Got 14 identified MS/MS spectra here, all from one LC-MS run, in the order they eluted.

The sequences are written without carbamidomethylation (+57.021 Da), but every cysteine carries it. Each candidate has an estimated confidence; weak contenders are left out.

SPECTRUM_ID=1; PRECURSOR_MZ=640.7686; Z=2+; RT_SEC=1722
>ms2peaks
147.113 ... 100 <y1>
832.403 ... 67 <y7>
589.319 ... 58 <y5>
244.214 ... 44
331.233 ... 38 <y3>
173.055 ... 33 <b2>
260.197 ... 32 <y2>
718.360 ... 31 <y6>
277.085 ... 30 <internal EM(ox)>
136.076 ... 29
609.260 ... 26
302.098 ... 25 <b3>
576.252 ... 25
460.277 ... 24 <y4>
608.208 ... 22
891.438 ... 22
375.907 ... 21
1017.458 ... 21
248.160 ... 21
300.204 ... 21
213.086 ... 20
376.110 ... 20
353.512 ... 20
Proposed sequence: GDEM(ox)NEEEAIK, 0.99
Modified residues: oxidation on M4
Theoretical neutral mass: 1279.5238 Da
Explained intensity: 58%
Bond coverage: 9 of 10
Protein's organism: Entamoeba histolytica
Stretches of unproven order: G1-D2

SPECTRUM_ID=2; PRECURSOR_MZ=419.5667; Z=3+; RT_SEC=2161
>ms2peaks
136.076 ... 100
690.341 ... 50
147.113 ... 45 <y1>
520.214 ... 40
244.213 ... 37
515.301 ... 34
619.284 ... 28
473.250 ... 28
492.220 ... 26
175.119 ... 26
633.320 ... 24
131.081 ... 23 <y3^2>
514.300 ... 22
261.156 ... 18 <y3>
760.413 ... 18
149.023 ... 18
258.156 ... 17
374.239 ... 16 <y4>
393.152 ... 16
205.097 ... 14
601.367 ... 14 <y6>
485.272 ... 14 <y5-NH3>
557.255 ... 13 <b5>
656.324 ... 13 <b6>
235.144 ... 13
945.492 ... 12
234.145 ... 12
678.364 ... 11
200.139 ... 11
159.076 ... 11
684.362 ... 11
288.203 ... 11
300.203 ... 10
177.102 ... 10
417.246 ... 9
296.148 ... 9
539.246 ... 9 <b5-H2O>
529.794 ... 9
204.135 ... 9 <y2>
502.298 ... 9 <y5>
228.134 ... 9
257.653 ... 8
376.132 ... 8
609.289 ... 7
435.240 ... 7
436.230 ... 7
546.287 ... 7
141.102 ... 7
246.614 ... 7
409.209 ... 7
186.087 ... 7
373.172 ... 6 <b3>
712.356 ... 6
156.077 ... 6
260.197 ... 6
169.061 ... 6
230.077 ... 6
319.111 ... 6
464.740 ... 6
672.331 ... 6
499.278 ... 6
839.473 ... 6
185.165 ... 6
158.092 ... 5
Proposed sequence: KEDPSVVQLGGK, 0.99
Modified residues: none
Theoretical neutral mass: 1255.6772 Da
Explained intensity: 19%
Bond coverage: 8 of 11
Protein's organism: Entamoeba histolytica
Stretches of unproven order: K1-D3, P4-S5
Apparently also in the isolation window: FGSEELR/2 at m/z 419.21, with y1 175.119, b2 205.097, y2 288.203, y3 417.246, y4 546.287, y5 633.320, y6 690.341

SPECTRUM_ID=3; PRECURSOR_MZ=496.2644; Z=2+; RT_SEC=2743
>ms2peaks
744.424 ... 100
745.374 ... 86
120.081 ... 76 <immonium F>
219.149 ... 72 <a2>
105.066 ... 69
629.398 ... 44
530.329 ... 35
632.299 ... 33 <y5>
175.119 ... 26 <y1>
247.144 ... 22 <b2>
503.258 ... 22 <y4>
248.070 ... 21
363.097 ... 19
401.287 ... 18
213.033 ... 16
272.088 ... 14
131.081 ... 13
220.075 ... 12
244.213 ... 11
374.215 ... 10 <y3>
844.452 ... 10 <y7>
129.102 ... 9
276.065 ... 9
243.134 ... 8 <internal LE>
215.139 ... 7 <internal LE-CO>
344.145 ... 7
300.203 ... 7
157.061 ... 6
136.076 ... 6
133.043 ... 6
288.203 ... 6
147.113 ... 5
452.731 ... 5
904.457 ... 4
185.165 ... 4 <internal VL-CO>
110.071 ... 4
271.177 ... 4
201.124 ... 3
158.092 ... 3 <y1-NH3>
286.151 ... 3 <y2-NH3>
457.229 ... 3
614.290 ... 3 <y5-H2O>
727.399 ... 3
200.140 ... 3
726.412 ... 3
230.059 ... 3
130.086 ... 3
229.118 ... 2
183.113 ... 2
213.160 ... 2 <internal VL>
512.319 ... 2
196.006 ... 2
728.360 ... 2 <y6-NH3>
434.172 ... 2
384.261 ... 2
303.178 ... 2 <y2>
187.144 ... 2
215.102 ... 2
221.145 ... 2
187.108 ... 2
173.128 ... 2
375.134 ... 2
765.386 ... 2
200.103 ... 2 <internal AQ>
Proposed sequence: FVLEEAQR, 0.99
Modified residues: none
Theoretical neutral mass: 990.5134 Da
Explained intensity: 35%
Bond coverage: 7 of 7
Protein's organism: Entamoeba histolytica
Stretches of unproven order: none

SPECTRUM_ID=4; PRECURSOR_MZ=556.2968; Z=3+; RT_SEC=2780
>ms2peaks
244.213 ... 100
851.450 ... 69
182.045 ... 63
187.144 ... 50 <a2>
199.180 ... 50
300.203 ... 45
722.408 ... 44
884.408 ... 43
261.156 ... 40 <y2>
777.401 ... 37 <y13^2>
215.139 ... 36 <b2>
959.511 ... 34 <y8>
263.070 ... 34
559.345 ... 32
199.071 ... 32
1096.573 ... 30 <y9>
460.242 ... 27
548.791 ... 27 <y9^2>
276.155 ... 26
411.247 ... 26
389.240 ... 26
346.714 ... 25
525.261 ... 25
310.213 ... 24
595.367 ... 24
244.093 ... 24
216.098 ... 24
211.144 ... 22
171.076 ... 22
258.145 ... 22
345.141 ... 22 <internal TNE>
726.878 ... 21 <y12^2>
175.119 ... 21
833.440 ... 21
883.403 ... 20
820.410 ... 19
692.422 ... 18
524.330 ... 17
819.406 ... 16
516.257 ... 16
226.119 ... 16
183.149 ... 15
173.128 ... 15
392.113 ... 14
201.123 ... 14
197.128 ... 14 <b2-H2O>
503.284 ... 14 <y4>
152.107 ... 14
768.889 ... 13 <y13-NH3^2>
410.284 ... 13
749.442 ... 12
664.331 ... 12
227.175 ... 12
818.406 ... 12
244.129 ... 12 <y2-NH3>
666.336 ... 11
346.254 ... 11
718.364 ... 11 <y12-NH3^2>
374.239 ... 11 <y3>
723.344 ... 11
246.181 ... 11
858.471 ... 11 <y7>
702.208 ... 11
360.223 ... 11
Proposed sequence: LTNEIHTNLQEINK, 0.99
Modified residues: none
Theoretical neutral mass: 1665.8686 Da
Explained intensity: 24%
Bond coverage: 8 of 13
Protein's organism: Entamoeba histolytica
Stretches of unproven order: N3-I5, N8-Q10, N13-K14
Apparently also in the isolation window: DM(ox)EYGIIEK/2 at m/z 557.26, with b2 263.070, y2 276.155, y3 389.240, b3 392.113, y5 559.345, y6 722.408, y7 851.450

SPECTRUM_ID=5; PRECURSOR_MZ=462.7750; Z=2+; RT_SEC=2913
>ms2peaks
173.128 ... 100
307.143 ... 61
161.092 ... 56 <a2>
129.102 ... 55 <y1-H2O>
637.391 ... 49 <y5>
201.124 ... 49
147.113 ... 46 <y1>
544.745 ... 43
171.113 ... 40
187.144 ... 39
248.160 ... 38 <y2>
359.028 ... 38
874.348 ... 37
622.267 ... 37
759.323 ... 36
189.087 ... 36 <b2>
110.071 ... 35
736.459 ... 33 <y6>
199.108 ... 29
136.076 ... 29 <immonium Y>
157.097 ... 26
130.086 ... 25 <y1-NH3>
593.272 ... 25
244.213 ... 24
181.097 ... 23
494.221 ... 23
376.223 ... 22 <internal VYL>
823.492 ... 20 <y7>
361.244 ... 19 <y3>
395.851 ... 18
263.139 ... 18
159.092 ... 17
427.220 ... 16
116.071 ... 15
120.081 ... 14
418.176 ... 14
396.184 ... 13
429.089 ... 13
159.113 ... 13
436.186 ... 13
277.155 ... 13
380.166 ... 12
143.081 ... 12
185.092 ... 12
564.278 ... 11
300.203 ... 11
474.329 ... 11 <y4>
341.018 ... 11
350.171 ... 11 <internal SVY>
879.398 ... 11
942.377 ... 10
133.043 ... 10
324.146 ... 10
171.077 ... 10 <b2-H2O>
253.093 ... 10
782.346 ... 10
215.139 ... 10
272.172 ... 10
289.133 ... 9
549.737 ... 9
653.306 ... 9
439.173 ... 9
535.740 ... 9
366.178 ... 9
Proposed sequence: TSVYLITK, 0.99
Modified residues: none
Theoretical neutral mass: 923.5328 Da
Explained intensity: 31%
Bond coverage: 7 of 7
Protein's organism: Entamoeba histolytica
Stretches of unproven order: none
Apparently also in the isolation window: ISPTLDHWECK/3 at m/z 462.56, with b2 201.124, y2 307.143, y3 436.186, y4 622.267, y5 759.323, y6 874.348

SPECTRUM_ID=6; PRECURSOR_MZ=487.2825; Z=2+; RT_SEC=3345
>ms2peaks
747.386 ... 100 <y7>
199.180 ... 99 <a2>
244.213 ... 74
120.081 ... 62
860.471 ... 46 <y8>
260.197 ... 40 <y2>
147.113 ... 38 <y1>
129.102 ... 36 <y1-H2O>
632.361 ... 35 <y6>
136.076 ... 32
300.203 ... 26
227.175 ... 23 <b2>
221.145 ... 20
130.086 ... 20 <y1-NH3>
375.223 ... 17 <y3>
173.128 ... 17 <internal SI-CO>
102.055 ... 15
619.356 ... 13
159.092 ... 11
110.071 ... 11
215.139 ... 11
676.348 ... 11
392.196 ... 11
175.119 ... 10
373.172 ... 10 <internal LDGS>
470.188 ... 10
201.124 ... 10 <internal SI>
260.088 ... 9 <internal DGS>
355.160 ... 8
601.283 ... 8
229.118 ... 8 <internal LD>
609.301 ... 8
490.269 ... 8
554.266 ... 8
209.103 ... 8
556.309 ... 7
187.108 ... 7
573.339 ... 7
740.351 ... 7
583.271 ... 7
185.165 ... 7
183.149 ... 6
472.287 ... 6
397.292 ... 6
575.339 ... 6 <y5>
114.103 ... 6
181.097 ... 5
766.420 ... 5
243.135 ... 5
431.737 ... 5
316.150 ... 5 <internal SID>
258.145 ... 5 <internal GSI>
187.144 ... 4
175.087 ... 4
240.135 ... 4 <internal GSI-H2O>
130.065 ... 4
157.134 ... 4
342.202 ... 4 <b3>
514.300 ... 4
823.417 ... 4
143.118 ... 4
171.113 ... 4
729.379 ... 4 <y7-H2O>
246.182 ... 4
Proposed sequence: ILDGSIDLK, 0.99
Modified residues: none
Theoretical neutral mass: 972.5492 Da
Explained intensity: 52%
Bond coverage: 7 of 8
Protein's organism: Entamoeba histolytica
Stretches of unproven order: S5-I6

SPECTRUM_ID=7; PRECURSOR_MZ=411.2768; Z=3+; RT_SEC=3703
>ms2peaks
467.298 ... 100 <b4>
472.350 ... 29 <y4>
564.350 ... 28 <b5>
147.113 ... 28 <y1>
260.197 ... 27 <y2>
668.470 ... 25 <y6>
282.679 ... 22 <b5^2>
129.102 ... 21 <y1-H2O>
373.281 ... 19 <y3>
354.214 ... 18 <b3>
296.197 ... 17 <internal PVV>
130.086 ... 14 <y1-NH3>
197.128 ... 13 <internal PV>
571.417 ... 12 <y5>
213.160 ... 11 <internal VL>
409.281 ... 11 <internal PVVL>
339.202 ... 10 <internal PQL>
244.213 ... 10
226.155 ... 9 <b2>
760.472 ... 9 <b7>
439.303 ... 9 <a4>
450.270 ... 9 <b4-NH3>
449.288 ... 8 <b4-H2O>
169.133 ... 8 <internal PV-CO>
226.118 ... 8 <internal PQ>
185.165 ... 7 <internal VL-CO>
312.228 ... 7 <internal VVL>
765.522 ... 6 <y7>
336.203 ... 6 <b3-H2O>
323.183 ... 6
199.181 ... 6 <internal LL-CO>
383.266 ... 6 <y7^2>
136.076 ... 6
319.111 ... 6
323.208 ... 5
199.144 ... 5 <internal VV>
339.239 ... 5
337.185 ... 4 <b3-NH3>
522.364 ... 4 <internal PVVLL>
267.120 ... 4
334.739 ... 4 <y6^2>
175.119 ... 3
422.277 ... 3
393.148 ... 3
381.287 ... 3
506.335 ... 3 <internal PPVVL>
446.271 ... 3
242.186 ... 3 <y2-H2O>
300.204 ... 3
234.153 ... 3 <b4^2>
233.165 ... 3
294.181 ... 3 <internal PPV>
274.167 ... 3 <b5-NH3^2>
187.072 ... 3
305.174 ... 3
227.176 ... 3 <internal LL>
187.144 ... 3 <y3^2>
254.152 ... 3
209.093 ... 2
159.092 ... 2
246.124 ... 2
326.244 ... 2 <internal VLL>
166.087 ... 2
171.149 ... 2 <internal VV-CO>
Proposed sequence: KPQLPPVVLLK, 0.99
Modified residues: none
Theoretical neutral mass: 1230.8064 Da
Explained intensity: 87%
Bond coverage: 9 of 10
Protein's organism: Entamoeba histolytica
Stretches of unproven order: K1-P2

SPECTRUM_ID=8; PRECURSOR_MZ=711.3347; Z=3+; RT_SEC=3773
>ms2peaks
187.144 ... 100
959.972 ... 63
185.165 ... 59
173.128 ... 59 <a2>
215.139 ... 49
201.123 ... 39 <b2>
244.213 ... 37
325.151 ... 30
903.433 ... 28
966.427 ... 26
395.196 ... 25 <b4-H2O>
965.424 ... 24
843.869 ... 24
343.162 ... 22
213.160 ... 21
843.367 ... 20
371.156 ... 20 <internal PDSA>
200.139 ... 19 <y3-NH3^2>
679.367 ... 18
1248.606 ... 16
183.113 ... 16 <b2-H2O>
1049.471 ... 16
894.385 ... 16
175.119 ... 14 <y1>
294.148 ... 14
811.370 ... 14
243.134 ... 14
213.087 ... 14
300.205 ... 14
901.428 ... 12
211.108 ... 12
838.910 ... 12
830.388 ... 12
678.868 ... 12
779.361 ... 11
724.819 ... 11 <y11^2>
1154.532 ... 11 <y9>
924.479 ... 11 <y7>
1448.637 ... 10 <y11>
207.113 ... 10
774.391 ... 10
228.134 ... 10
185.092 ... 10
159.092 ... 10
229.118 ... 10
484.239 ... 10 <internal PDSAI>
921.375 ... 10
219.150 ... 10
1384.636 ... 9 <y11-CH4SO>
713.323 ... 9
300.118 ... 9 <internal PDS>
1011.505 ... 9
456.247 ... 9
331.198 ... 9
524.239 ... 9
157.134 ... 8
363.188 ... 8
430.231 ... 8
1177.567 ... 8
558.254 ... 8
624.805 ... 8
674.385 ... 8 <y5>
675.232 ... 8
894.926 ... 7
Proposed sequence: SIPDSAIFM(ox)DDSYEEIKR, 0.90
Modified residues: oxidation on M9
Theoretical neutral mass: 2130.9780 Da
Explained intensity: 23%
Bond coverage: 6 of 17
Protein's organism: Entamoeba histolytica
Stretches of unproven order: S1-I2, P3-I7, F8-M9, S12-Y13, E14-K17

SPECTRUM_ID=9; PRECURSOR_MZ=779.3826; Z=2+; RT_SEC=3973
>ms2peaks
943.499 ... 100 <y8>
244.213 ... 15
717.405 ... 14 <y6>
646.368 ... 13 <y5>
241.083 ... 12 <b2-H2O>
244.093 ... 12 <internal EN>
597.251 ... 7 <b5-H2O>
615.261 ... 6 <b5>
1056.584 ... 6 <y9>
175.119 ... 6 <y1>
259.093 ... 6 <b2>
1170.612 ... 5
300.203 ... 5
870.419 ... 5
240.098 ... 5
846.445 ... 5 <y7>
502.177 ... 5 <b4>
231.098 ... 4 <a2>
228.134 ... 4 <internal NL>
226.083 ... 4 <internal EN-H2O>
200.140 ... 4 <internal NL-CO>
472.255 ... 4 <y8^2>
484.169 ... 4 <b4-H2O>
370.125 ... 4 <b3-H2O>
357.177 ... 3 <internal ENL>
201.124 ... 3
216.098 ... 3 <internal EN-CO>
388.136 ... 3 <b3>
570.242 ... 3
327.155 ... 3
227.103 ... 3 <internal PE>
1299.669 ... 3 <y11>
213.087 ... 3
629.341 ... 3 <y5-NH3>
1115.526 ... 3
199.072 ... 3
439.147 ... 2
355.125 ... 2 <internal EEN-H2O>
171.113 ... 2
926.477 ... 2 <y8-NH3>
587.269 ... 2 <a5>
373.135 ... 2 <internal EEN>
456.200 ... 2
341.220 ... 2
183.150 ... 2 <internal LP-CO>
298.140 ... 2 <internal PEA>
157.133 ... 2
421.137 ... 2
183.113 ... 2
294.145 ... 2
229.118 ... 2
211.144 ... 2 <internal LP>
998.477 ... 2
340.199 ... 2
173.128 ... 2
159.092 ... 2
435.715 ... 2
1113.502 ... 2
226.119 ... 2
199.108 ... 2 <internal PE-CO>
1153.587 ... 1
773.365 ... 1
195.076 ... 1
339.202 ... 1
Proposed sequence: EEENLPEAPFNLR, 0.99
Modified residues: none
Theoretical neutral mass: 1556.7471 Da
Explained intensity: 74%
Bond coverage: 8 of 12
Protein's organism: Entamoeba histolytica
Stretches of unproven order: P9-L12

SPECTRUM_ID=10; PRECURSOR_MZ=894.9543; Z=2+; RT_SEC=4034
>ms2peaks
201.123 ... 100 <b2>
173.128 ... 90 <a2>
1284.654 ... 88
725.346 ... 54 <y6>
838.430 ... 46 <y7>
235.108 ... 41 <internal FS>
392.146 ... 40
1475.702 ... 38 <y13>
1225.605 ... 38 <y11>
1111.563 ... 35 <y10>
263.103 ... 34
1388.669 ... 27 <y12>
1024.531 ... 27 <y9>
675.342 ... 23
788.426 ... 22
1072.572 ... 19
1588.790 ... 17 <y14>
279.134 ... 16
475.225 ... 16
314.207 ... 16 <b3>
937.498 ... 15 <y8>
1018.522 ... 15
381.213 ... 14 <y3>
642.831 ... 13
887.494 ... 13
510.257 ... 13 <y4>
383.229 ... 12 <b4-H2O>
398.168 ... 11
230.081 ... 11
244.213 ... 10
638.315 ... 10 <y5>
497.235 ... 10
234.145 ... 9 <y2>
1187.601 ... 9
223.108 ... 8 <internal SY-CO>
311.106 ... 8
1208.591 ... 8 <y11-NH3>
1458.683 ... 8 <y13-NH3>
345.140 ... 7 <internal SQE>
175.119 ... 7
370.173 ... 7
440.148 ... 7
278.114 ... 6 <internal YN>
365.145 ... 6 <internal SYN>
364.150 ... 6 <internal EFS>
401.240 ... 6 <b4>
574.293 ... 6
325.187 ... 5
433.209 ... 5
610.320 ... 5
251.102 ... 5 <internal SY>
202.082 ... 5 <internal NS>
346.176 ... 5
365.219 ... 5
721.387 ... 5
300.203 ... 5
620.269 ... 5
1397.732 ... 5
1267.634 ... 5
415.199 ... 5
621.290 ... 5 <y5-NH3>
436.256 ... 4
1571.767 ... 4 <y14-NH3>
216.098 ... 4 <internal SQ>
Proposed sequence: TVLSYNSSVISQEFSK, 0.99
Modified residues: none
Theoretical neutral mass: 1787.8941 Da
Explained intensity: 60%
Bond coverage: 13 of 15
Protein's organism: Entamoeba histolytica
Stretches of unproven order: T1-V2, S15-K16

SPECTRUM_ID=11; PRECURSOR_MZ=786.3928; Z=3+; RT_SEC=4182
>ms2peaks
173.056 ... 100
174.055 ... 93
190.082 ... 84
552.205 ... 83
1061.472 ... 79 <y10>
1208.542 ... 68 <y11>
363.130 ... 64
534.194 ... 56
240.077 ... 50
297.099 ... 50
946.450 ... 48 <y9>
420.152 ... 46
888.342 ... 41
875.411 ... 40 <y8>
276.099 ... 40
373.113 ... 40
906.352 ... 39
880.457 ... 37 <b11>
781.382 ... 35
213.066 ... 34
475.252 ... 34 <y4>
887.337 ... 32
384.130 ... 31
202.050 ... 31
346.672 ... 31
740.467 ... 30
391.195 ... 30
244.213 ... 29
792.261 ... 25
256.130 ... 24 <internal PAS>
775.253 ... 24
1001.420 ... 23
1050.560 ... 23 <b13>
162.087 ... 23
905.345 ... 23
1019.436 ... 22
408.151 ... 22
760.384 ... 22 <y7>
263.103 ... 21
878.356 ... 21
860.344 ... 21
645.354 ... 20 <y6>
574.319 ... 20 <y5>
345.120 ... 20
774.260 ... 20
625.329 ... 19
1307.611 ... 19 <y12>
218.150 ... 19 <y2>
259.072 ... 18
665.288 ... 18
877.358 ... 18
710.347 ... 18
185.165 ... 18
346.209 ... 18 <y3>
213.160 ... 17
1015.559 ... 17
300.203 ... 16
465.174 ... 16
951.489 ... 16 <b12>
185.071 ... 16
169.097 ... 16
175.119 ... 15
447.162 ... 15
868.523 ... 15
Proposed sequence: GLPASPGAATGAVVFDADDAVEQAK, 0.99
Modified residues: none
Theoretical neutral mass: 2356.1547 Da
Explained intensity: 23%
Bond coverage: 13 of 24
Protein's organism: Entamoeba histolytica
Stretches of unproven order: G1-G11, A24-K25

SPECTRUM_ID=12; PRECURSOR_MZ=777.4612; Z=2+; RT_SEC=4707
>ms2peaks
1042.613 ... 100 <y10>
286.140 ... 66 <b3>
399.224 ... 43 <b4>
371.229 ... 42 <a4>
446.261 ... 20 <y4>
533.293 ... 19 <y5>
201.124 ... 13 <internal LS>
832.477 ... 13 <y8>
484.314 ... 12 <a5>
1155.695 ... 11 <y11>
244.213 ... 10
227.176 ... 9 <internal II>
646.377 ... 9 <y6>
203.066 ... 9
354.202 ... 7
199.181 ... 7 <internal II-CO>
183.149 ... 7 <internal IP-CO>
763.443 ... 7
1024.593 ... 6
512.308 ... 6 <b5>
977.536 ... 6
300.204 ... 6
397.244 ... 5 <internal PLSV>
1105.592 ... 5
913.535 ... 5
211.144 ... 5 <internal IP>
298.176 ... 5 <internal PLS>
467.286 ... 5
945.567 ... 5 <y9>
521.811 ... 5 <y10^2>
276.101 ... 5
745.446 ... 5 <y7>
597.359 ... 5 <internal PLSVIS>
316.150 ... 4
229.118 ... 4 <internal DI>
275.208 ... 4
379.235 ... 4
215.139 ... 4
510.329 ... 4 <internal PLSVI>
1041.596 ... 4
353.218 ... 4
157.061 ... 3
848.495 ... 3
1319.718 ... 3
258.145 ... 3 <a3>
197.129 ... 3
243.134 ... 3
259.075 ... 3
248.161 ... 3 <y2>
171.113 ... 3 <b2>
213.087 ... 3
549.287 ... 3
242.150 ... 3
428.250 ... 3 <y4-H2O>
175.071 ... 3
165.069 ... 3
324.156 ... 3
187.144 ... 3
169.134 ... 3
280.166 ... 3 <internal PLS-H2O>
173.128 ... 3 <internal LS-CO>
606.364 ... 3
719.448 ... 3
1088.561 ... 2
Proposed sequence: LGDIIPLSVISPTTK, 0.99
Modified residues: none
Theoretical neutral mass: 1552.9076 Da
Explained intensity: 75%
Bond coverage: 11 of 14
Protein's organism: Entamoeba histolytica
Stretches of unproven order: L1-G2, P12-T13, T14-K15

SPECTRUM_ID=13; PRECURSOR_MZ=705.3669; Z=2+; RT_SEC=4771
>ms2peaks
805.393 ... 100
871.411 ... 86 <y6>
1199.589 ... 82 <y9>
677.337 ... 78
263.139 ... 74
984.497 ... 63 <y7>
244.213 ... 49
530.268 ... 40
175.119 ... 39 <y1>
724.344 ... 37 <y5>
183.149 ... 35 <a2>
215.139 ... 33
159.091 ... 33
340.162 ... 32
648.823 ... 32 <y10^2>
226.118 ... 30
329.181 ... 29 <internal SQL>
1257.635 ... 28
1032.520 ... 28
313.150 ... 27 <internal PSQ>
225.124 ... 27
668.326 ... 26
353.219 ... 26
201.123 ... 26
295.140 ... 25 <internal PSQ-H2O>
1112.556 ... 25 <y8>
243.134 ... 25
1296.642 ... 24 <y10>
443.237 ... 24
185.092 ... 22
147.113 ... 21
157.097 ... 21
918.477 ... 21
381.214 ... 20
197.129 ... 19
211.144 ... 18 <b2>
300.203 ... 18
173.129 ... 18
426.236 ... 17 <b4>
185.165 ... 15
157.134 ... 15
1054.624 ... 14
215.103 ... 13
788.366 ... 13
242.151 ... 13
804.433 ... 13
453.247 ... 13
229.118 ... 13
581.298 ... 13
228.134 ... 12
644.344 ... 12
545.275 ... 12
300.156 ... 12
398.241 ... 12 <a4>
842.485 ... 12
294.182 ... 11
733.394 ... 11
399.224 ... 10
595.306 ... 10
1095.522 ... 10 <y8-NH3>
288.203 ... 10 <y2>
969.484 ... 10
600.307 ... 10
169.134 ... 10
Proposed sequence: IPSQLFCEFIR, 0.99
Modified residues: only the fixed ones
Theoretical neutral mass: 1408.7173 Da
Explained intensity: 34%
Bond coverage: 8 of 10
Protein's organism: Entamoeba histolytica
Stretches of unproven order: C7-F9
Apparently also in the isolation window: ELGVVDVFPQNIQFSPNGR/3 at m/z 706.04, with b2 243.134, b3 300.156, b4 399.224, y4 443.237, y5 530.268, y6 677.337, y7 805.393, y8 918.477, y9 1032.520, y11 1257.635

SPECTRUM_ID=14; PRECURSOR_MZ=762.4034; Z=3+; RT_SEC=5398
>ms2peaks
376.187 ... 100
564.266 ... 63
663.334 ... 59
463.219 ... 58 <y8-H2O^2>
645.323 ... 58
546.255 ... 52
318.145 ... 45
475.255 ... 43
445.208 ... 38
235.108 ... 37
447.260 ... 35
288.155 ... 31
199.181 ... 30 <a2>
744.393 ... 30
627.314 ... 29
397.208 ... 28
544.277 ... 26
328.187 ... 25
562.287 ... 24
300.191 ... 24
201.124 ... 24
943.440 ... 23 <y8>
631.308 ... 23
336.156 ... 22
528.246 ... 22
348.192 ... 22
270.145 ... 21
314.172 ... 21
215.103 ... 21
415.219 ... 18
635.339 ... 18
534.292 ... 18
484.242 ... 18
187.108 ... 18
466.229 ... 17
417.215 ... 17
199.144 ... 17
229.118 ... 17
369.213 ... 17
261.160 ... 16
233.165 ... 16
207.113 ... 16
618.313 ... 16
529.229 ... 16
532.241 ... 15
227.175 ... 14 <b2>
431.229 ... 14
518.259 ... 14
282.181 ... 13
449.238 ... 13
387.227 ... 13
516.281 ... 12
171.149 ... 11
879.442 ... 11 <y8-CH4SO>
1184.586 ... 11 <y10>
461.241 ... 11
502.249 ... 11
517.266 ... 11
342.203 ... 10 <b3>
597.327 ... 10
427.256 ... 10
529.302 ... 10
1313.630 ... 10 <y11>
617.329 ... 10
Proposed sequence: ILDAFSVLIEQIGNM(ox)AELHR, 0.90
Modified residues: oxidation on M15
Theoretical neutral mass: 2284.1886 Da
Explained intensity: 11%
Bond coverage: 5 of 19
Protein's organism: Entamoeba histolytica
Stretches of unproven order: A4-I9, Q11-I12, G13-R20

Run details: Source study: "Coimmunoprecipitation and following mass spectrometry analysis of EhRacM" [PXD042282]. The specimen is from Entamoeba histolytica HM-1:IMSS. The study asks which proteins bind the Rho small GTPase EhRacM, a negative regulator of macropinocytosis in Entamoeba histolytica. HA-tagged EhRacM and an empty HA vector (mock) were expressed in trophozoites, crosslinked, and immunoprecipitated with anti-HA. Three independent co-IP pairs were analysed by shotgun proteomics. Recorded for this sample: strain: HM-1:IMSS; material: trophozoites; genotype: HA-EhRacM overexpression; treatment: DSP crosslinking; medium: BIS medium; extract: anti-HA co-immunoprecipitation eluate. Peptides were produced with trypsin as the protease. Measured on Orbitrap Fusion Lumos.